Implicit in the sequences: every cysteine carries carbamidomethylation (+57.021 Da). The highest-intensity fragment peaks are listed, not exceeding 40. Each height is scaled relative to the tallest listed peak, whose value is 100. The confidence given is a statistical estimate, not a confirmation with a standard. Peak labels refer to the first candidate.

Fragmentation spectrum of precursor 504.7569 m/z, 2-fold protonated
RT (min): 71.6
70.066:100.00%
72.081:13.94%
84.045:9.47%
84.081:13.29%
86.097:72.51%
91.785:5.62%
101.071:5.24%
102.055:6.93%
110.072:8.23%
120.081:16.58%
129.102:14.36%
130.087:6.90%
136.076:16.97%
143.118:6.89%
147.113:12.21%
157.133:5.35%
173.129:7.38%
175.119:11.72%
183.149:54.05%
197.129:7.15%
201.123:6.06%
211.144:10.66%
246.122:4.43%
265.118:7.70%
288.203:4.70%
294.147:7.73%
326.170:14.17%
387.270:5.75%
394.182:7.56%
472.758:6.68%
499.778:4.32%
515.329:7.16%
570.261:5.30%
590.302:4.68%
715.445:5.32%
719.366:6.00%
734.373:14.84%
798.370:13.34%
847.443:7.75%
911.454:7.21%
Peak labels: [(147.113, "y1"), (294.147, "y2"), (570.261, "y4"), (798.370, "y6"), (911.454, "y7"), (211.144, "b2"), (326.170, "b3"), (129.102, "y1-H2O"), (130.087, "y1-NH3"), (734.373, "y6-CH4SO"), (183.149, "a2"), (472.758, "p-CH4SO++"), (70.066, "immonium P"), (84.045, "immonium E-H2O"), (84.081, "immonium K-NH3"), (86.097, "immonium L/I"), (102.055, "immonium E"), (120.081, "immonium F")]
Possible peptides:
  PLDIEFM[Oxidation]K: high, 85%
  PLDLEFM[Oxidation]K: very low, 15%
I/L variants: identical fragment masses.
Elemental formula: C46H73N9O14S
Monoisotopic mass: 1007.4998 Da
Error: -0.5 ppm
Cleavages seen: 6 of 7
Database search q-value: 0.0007

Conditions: The sample was sourced from Mus musculus. Sample conditions: material: retina; genotype: Pde6b rd10 homozygous; health: retinitis pigmentosa model; time: postnatal day 38; setting: dark rearing to postnatal day 28, then cyclic light rearing for 9 days; sex: male. Digest: trypsin. Mass spectrometer: Q Exactive. Fragmentation method: HCD.